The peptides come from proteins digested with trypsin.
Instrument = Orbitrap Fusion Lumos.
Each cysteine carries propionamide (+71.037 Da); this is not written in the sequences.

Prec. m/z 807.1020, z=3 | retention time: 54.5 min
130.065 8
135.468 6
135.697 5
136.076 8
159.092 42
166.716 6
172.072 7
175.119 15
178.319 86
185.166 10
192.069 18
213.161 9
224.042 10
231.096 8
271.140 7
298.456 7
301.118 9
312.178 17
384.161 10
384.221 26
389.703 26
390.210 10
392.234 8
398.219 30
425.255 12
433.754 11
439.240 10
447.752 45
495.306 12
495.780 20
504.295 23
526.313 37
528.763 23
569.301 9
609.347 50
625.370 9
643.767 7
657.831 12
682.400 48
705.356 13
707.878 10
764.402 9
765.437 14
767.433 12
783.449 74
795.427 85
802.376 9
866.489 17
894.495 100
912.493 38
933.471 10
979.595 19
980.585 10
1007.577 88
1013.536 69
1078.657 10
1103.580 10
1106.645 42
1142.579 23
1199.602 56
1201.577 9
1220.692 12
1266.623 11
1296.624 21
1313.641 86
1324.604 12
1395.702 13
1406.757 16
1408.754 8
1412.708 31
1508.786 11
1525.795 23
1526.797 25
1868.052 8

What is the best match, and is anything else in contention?
GRAPLNWVLVNGETETGVTLHR [firm]

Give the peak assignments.
immonium W 159.09 | internal NG 172.07 | y1 175.12 | internal VL-CO 185.17 | internal VL 213.16 | internal ET 231.10 | internal VNG 271.14 | y2 312.18 | b7-NH3(2+) 389.70 | y7(2+) 392.23 | b7(2+) 398.22 | b8-NH3(2+) 439.24 | b8(2+) 447.75 | b5 495.31 | b9-NH3(2+) 495.78 | b9(2+) 504.30 | y4 526.31 | b6 609.35 | y5 625.37 | y6 682.40 | y7-H2O 765.44 | a7 767.43 | y7 783.45 | b7 795.43 | b8 894.50 | y8 912.49 | b9 1007.58 | y9 1013.54 | a10 1078.66 | y20(2+) 1103.58 | b10 1106.65 | y10 1142.58 | y11 1199.60 | b11 1220.69 | y12-NH3 1296.62 | y12 1313.64 | y13-NH3 1395.70 | b13 1406.76 | y13 1412.71 | y14-NH3 1508.79 | y14 1525.80 | y14+i 1526.80

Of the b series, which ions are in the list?
b5, b6, b7, b8, b9, b10, b11 and b13.

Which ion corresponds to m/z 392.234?
Assignment for m/z 392.234: y7(2+), i.e. the last 7 residues (TGVTLHR), charge 2+.

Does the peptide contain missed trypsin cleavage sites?
No cut occurred after R2, so the count is 1.